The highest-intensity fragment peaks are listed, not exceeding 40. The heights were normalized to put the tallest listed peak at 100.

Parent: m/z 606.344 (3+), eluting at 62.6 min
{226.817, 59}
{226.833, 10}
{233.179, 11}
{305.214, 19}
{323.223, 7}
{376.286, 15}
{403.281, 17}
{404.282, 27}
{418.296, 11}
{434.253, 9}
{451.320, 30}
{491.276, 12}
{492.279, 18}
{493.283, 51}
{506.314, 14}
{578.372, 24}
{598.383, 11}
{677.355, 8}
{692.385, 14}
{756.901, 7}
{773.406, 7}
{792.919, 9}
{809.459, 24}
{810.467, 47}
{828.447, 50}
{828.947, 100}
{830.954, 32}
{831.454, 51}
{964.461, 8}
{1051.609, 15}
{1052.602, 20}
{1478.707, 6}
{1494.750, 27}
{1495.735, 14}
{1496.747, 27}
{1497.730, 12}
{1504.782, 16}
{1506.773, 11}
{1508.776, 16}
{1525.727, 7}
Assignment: (+304.21)-EGWETGVFK(+304.21)R [90%]
Elemental formula: C71[13C]14H131N17[15N]4O22 | Theoretical neutral mass: 1816.0129 Da | Explained intensity: 10% | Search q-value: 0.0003 | Species: Bdellovibrio bacteriovorus | Residues the ladder does not order: T5-G6, V7-R10
Annotated peaks: 506.31 (y6^2+) | 692.39 (y9^2+) | 434.25 (b1) | 491.28 (b2) | 677.36 (b3) | 964.46 (b6) | 305.21 (tag ion)

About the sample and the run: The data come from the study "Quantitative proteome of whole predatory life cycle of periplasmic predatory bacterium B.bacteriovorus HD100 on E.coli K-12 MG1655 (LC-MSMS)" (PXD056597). This one is from Bdellovibrio bacteriovorus HD100. Experimental condition: strain: HD100 and K-12 MG1655; material: cell pellet; genotype: wild type; medium: Ca/HEPES buffer. The proteins were cleaved with trypsin. These spectra were measured on Orbitrap Fusion Lumos.